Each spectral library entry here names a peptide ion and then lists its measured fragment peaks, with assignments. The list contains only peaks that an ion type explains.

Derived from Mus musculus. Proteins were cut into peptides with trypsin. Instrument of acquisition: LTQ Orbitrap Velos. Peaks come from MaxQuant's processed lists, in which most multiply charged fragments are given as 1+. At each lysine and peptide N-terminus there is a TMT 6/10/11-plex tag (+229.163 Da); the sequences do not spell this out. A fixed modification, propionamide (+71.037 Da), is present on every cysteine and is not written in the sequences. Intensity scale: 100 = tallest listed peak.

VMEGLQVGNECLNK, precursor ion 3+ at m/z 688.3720
	101.071;15 "imm. Q"
	230.171;16 "intact tag"
	301.114;6 "int(GNE)"
	329.241;3 "b1"
	376.276;22 "y1"
	473.292;5 "y2-17"
	490.320;74 "y2"
	589.322;9 "b3"
	603.405;47 "y3"
	646.346;56 "b4"
	759.428;65 "b5"
	777.452;41 "y4"
	859.499;7 "a6"
	887.487;100 "b6"
	906.495;13 "y5"
	986.558;32 "b7"
	1020.544;5 "y6"
	1043.583;9 "b8"
	1060.533;4 "y7-17"
	1077.558;26 "y7"
	1157.617;6 "b9"
	1176.639;10 "y8"
	1286.656;15 "b10"
	1286.669;14 "y9-18"
ID confidence: 99%

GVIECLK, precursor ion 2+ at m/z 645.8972
	230.172;40 "intact tag"
	287.193;9 "b1"
	358.270;11 "a2"
	376.279;21 "y1"
	386.264;15 "b2"
	489.365;7 "y2"
	499.349;7 "b3"
	628.392;15 "b4"
	663.413;13 "y3"
	774.436;5 "y4-18"
	792.449;10 "y4"
	802.433;8 "b5"
	905.538;11 "y5"
	915.527;6 "b6"
	1290.797;100 "parent"
ID confidence: 99%

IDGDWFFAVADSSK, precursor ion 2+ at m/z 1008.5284
	120.081;8 "imm. F"
	159.091;8 "imm. W"
	230.170;100 "intact tag"
	315.258;21 "a1"
	343.254;13 "b1"
	376.276;20 "y1"
	458.282;34 "b2"
	463.307;9 "y2"
	532.329;5 "y3-18"
	550.338;48 "y3"
	630.330;81 "b4"
	665.367;8 "y4"
	736.405;23 "y5"
	788.412;7 "a5"
	816.413;24 "b5"
	835.471;11 "y6"
	906.510;11 "y7"
	935.485;10 "a6"
	963.475;33 "b6"
	1053.567;15 "y8"
	1110.549;23 "b7"
	1181.586;25 "b8"
	1280.663;6 "b9"
	1386.732;8 "y10"
	1466.697;11 "b11"
	2016.044;14 "parent"
ID confidence: 99%

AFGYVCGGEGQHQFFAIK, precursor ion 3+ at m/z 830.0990
	110.071;29 "imm. H"
	230.169;7 "intact tag"
	266.124;5 "int(QH)"
	301.207;5 "b1"
	376.275;22 "y1"
	489.360;10 "y2"
	560.388;18 "y3"
	652.866;4 "y9^2"
	668.362;10 "b4"
	707.465;33 "y4"
	745.337;3 "b12-17^2"
	767.433;14 "b5"
	854.532;49 "y5"
	941.477;7 "b6"
	964.948;4 "b15^2"
	965.569;4 "y6-17"
	982.590;26 "y6"
	1000.485;4 "b16^2"
	1055.528;4 "b8"
	1119.660;10 "y7"
	1184.554;6 "b9"
	1241.589;3 "b10"
	1369.638;27 "b11"
	1506.705;16 "b12"
	1606.763;4 "a13"
	1634.751;26 "b13"
	1781.830;13 "b14"
	2488.282;100 "parent"
ID confidence: 99%